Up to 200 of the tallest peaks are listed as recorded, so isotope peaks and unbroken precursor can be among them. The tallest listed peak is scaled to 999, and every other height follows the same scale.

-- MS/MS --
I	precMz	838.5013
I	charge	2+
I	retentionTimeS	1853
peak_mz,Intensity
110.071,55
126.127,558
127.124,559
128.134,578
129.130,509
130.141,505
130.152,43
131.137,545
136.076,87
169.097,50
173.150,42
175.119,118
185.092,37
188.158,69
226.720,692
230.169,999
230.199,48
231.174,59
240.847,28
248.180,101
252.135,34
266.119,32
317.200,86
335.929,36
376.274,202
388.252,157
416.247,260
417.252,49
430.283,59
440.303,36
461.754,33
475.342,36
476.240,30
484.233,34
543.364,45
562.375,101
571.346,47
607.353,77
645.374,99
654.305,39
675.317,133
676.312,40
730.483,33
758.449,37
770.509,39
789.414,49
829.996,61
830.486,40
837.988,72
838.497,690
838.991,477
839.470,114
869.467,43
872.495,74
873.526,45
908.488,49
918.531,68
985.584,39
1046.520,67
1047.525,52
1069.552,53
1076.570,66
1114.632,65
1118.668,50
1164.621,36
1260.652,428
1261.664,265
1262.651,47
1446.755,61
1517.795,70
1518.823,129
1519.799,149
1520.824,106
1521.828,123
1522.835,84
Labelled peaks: 376.274 = y1; 475.342 = y2; 562.375 = y3; 918.531 = y6; 1118.668 = y8; 317.200 = b1; 430.283 = b2; 645.374 = b4; 758.449 = b5; 872.495 = b6; 985.584 = b7; 1114.632 = b8; 829.996 = parent-NH3^2; 838.497 = parent^2; 230.169 = tag ion; 126.127 = tag reporter; 127.124 = tag reporter; 128.134 = tag reporter; 129.130 = tag reporter; 130.141 = tag reporter; 131.137 = tag reporter; 231.174 = tag ion isotope; 830.486 = parent-NH3^2 isotope; 838.991 = parent^2 isotope
ID: (tmt)-SLQSLNLESVK(tmt) [99%]
Mods: a TMT 6/10/11-plex tag on the N-terminus and a TMT 6/10/11-plex tag on K11
Monoisotopic mass: 1674.9922 Da
Precursor error: -2.5 ppm
Intensity explained: 58%
Backbone bonds with an ion: 10 of 10
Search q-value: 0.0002
Measured neutral mass: 1674.988 Da

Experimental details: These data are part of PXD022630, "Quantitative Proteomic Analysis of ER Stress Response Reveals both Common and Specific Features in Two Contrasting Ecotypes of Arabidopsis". The sample under study is from Arabidopsis thaliana. The sample: material: whole seedlings. The digesting enzyme was trypsin. Run on Q Exactive, fragmented with HCD.